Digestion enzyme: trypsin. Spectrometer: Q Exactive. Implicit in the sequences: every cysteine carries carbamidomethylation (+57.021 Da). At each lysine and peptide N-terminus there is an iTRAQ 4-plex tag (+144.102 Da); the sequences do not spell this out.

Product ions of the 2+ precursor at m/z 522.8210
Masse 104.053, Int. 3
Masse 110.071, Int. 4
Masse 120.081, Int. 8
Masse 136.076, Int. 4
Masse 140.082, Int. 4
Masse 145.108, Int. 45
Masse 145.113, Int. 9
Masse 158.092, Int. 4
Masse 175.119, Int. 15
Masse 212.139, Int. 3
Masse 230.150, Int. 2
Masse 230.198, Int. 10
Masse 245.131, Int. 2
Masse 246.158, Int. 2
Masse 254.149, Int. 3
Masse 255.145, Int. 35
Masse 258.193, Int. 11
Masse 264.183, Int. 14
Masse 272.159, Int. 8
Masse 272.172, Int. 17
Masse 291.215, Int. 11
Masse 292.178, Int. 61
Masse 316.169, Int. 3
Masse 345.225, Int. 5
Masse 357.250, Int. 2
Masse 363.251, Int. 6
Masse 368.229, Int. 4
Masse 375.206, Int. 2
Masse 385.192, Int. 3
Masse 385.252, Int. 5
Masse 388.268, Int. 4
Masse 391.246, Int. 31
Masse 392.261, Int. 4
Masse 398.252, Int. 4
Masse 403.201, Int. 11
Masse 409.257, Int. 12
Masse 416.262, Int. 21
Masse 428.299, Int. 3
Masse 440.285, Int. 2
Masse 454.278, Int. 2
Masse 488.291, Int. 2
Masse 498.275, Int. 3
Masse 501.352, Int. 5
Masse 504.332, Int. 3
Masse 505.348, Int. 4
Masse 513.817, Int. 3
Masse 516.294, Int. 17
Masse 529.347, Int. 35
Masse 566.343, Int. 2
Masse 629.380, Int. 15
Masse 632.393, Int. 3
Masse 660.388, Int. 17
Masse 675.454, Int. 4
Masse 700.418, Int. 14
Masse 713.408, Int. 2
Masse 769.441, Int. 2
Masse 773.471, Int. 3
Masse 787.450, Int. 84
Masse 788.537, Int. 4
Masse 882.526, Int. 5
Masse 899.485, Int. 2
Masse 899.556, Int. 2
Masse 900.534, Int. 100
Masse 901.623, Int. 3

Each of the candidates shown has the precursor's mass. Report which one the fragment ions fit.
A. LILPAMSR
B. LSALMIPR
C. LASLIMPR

It is B, LSALMIPR. How many b and y ions match? 3 for A, 13 for B and 9 for C.

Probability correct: 0.99
Fragment assignments: 104.05 Imm-M, 145.11 intact tag, 158.09 y1-NH3, 175.12 y1, 230.20 a1, 245.13 int. LM, 254.15 int. SAL-H2O, 255.15 y2-NH3, 258.19 b1, 272.16 int. SAL, 272.17 y2, 316.17 int. ALM, 345.23 b2, 368.23 y3-NH3, 385.25 y3, 388.27 a3, 398.25 b3-H2O, 403.20 int. SALM, 416.26 b3, 501.35 a4, 513.82 parent-H2O(2+), 516.29 y4, 529.35 b4, 629.38 y5, 632.39 a5, 660.39 b5, 700.42 y6, 769.44 y7-H2O, 773.47 b6, 787.45 y7